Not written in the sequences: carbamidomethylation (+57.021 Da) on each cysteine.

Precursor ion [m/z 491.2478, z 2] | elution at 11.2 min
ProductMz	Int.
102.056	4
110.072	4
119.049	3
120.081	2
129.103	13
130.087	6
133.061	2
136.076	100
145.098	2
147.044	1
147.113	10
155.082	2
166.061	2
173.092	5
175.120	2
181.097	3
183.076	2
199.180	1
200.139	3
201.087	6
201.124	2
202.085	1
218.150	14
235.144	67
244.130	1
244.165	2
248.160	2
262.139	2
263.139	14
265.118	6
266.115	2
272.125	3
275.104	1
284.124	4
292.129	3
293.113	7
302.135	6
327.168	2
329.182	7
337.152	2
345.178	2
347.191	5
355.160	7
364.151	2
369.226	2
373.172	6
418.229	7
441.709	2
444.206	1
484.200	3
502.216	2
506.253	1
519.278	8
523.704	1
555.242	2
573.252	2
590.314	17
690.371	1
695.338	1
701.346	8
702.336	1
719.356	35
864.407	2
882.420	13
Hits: {"VYEATAEAK": "near certain, 99%"}
Modifications: none; Calculated monoisotopic mass: 980.4815 Da; Order taken from the database: none
Matched peaks:
147.113: y1
218.150: y2
347.191: y3
418.229: y4
519.278: y5
590.314: y6
719.356: y7
882.420: y8
441.709: y8(2+)
263.139: b2
129.103: y1-H2O
130.087: y1-NH3
200.139: y2-H2O
201.124: y2-NH3
329.182: y3-H2O
701.346: y7-H2O
702.336: y7-NH3
864.407: y8-H2O
235.144: a2
145.098: AT-CO internal
155.082: AT-H2O internal
173.092: AT internal
183.076: EA-H2O internal
201.087: EA internal
244.130: ATA internal
265.118: YE-CO internal
272.125: AEA internal
275.104: YE-H2O internal
284.124: EAT-H2O internal
293.113: YE internal
302.135: EAT internal
364.151: YEA internal
373.172: EATA internal
102.056: immonium E
136.076: immonium Y

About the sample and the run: Digested with trypsin. Fragmentation was carried out by HCD, with Q Exactive HF as the instrument.